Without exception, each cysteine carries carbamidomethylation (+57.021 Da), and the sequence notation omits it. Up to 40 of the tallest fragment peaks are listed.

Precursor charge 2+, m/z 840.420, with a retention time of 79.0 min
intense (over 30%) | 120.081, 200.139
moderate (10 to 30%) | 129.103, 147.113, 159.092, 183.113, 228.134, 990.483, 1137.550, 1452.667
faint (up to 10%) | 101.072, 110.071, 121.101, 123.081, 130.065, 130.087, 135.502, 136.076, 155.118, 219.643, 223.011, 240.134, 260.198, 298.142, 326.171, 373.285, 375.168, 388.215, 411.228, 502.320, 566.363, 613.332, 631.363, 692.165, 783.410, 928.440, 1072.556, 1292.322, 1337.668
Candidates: {"NLN(deam)SLFNNMEELIK": 0.95}
Modified residues: deamidation on N3 | Bond coverage: 10 of 13 | From protein: Kinesin-like protein KIF11 (KIF11, P52732) | Protein's organism: Homo sapiens | Precursor neutral mass: 1678.825 Da | Order not fixed by the main ion series: S4-L5, N7-M9
Annotation:
120.08	immonium F
129.10	y1-H2O+
130.09	y1-NH3+
147.11	y1+
200.14	a2+
228.13	b2+
260.20	y2+
373.29	y3+
502.32	y4+
631.36	y5+
783.41	y13++
990.48	y8+
1137.55	y9+
1337.67	y11+

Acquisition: The material is from Homo sapiens. Experimental condition: tag: FLAG. enzyme=trypsin. Peptides were fragmented with HCD.